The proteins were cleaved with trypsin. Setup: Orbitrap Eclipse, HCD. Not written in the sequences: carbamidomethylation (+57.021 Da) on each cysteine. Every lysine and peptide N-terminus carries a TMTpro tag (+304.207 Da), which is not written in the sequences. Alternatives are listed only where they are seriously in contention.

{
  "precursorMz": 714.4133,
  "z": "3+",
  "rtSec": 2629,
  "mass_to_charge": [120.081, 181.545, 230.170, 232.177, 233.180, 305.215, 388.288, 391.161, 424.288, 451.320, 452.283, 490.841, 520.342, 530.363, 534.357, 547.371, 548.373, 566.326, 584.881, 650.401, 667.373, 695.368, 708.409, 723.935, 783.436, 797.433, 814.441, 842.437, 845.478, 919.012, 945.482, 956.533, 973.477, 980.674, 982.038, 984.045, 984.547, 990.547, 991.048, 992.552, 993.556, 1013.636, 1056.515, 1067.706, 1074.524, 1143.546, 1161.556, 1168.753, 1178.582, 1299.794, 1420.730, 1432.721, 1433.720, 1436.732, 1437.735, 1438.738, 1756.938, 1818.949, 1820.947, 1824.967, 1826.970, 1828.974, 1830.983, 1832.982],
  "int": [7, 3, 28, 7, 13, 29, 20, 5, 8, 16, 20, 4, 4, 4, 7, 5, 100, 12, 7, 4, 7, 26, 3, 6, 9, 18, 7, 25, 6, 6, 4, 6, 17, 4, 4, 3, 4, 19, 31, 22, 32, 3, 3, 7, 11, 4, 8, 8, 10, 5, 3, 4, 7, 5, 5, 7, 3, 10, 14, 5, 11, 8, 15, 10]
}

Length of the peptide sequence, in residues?
10 residues.

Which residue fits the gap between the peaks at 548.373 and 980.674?
The match is lysine (K) with a TMTpro tag: gap 432.301, residue mass 432.302.

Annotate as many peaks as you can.
548.373 y2
305.215 intact tag
695.368 b3
842.437 b4
452.283 b1
797.433 b8^2
973.477 b5
451.320 y1
566.326 b2
1074.524 b6
424.288 a1
1168.753 y5
1161.556 b7
814.441 a4
667.373 a3
120.081 imm. F
1067.706 y4
584.881 y5^2
534.357 y4^2
845.478 y9^2
723.935 y7^2
391.161 internal NEF
1299.794 y6
490.841 y3^2
530.363 y2-H2O
980.674 y3
650.401 y6^2
520.342 internal SK
1143.546 b7-H2O
945.482 a5
708.409 precursor-H2O^3
1056.515 b6-H2O

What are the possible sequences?
- FNEFMTSKPK (confident, 99%)

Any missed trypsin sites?
No.

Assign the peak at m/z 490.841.
m/z 490.841 = y3^2; the last 3 residues (KPK), charge 2+.

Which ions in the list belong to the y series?
y1, y2, y3, y4, y5, y6, y7 and y9.

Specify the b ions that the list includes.
b1, b2, b3, b4, b5, b6, b7 and b8.